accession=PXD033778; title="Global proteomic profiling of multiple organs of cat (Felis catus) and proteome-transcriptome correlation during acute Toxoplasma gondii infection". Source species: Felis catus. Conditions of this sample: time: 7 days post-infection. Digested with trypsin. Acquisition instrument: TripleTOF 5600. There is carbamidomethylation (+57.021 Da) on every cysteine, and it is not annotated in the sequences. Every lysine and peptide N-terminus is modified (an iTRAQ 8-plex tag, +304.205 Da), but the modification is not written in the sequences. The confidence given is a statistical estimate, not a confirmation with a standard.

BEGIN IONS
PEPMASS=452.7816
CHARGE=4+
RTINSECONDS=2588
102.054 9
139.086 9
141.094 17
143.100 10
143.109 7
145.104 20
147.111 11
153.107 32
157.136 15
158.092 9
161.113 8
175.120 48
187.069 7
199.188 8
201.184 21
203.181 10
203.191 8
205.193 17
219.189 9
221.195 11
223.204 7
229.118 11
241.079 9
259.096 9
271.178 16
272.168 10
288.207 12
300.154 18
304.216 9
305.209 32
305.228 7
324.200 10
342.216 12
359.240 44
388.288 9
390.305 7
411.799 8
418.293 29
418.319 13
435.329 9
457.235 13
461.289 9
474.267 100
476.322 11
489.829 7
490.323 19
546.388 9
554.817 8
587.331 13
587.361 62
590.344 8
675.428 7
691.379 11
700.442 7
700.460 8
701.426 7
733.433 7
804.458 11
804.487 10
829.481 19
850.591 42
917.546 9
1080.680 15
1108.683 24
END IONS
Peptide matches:
1. LKEELIDAIR: 99%
Modified residues: only the fixed ones; Chemical formula: C67[13C]14H142N20[15N]2O23; Calculated mass: 1807.1029 Da; Explained intensity: 50%; Backbone bonds with an ion: 9 of 9; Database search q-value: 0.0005; Species: Felis catus
Peak labels: y4 at 474.267, y5 at 587.361, y1 at 175.120, y3 at 359.240, b2 at 850.591, b1 at 418.293, b4 at 1108.683, b3^2+ at 490.323, y7 at 829.481, int(IDA) at 300.154, y2-17 at 271.178, y4-17 at 457.235, y3-17 at 342.216, y2 at 288.207, int(ID) at 229.118, immonium E at 102.054, y1-17 at 158.092, y6 at 700.442, a1 at 390.305